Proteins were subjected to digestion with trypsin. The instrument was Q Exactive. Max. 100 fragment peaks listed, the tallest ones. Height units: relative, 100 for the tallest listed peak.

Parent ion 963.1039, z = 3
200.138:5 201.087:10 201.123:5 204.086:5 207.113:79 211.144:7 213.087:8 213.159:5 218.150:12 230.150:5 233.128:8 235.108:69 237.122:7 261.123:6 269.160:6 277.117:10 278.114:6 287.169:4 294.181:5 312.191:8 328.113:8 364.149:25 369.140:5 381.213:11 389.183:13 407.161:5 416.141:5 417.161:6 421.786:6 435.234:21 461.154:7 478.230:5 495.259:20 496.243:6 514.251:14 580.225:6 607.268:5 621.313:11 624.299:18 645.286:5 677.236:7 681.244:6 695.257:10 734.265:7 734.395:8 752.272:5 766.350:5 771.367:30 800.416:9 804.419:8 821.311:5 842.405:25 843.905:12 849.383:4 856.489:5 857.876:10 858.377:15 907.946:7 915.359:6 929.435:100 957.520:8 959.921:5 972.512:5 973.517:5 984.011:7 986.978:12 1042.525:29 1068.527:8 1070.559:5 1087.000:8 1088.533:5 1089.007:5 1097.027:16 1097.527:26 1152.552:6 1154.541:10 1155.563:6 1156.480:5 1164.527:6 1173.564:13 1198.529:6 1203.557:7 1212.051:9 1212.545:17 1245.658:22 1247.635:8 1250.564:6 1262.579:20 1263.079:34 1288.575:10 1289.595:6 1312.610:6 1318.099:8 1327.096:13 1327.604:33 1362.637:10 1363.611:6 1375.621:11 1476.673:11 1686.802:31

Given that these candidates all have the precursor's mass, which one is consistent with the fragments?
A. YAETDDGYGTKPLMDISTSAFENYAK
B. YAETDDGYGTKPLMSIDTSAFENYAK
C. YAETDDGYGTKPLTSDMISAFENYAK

Candidate C, YAETDDGYGTKPLTSDMISAFENYAK. Looking at matched b and y ions, we get 24 for A, 24 for B and 29 for C.

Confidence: confident
Ion assignments: 200.14 [y2-H2O], 201.09 [internal AE], 201.12 [y2-NH3], 207.11 [a2], 211.14 [internal PL], 218.15 [y2], 230.15 [internal TK], 235.11 [b2], 269.16 [internal GTK-H2O], 277.12 [internal FE], 278.11 [internal NY], 287.17 [internal GTK], 294.18 [internal PLT-H2O], 312.19 [internal PLT], 364.15 [b3], 381.21 [y3], 417.16 [internal AETD], 461.15 [internal ETDD], 478.23 [y4-NH3], 495.26 [y4], 514.25 [internal PLTSD], 580.23 [b5], 607.27 [y5-NH3], 624.30 [y5], 645.29 [internal PLTSDM], 677.24 [b6-H2O], 695.26 [b6], 734.27 [b7-H2O], 752.27 [b7], 771.37 [y6], 842.41 [y7], 843.91 [y15^2], 857.88 [b16^2], 858.38 [b16^2 iso1], 907.95 [y16^2], 929.44 [y8], 986.98 [y18^2], 1042.53 [y9], 1068.53 [y19^2], 1097.03 [y20^2], 1097.53 [y20^2 iso1], 1154.54 [y21^2], 1155.56 [y10-H2O], 1173.56 [y10], 1203.56 [y22-NH3^2], 1212.05 [y22^2], 1212.55 [y22^2 iso1], 1262.58 [y23^2], 1263.08 [y23^2 iso1], 1288.58 [y11], 1318.10 [y24-H2O^2], 1327.10 [y24^2], 1327.60 [y24^2 iso1], 1362.64 [y25^2], 1375.62 [y12], 1476.67 [y13], 1686.80 [y15]